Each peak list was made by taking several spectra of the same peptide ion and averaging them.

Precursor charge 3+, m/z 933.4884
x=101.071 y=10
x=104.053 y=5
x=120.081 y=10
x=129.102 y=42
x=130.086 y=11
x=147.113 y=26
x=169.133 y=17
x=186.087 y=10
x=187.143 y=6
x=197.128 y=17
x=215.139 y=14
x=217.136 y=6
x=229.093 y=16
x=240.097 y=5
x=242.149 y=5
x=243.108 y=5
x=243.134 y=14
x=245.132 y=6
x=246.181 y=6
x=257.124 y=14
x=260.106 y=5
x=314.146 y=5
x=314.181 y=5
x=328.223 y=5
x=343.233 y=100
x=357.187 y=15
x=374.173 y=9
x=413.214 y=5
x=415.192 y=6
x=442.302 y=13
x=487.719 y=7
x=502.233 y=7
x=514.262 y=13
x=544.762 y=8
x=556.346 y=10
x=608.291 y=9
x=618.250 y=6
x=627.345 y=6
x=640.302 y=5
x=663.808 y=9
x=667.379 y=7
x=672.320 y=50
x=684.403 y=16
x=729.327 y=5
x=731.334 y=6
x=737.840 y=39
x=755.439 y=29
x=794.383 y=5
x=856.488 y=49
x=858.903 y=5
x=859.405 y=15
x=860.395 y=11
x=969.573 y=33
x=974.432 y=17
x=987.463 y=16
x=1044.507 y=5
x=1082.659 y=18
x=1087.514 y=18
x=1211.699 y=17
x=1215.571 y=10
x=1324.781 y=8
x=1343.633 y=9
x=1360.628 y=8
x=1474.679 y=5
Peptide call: [+43.0058]-GQKPGEGYNIQQMLEILTAQNVPVK (very high)
Modified residues: carbamylation on the N-terminus; Formula: C122H200N34O39S; Calculated mass: 2797.4433 Da; Cleavages seen: 20 of 24; Organism: Escherichia coli; Order not fixed by the main ion series: G1-Q2, P4-E6, G7-Y8
Explained peaks: 101.07: imm. Q; 104.05: imm. M; 129.10: y1-H2O; 130.09: y1-NH3; 147.11: y1; 169.13: VP-CO internal; 187.14: LT-CO internal; 197.13: VP internal; 215.14: LT internal; 217.14: ML-CO internal; 229.09: b2; 242.15: IQ internal; 243.11: QN internal; 243.13: LE internal; 245.13: ML internal; 246.18: y2; 257.12: QQ internal; 260.11: QM internal; 314.15: AQN internal; 328.22: ILT internal; 343.23: y3; 357.19: b3; 374.17: MLE internal; 413.21: AQNV internal; 415.19: TAQN internal; 442.30: y4; 487.72: b9(2+); 502.23: QMLE internal; 556.35: y5; 608.29: b11(2+); 618.25: PGEGYN internal; 640.30: b6; 663.81: b12-NH3(2+); 667.38: y6-NH3; 672.32: b12(2+); 684.40: y6; 729.33: b13-NH3(2+); 737.84: b13(2+); 755.44: y7; 794.38: b14(2+); 856.49: y8; 858.90: b15(2+); 860.40: b8; 969.57: y9; 974.43: b9; 1082.66: y10; 1087.51: b10; 1211.70: y11; 1215.57: b11; 1324.78: y12; 1343.63: b12; 1474.68: b13

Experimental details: The sample was obtained from Escherichia coli. The peptide ions were fragmented by HCD.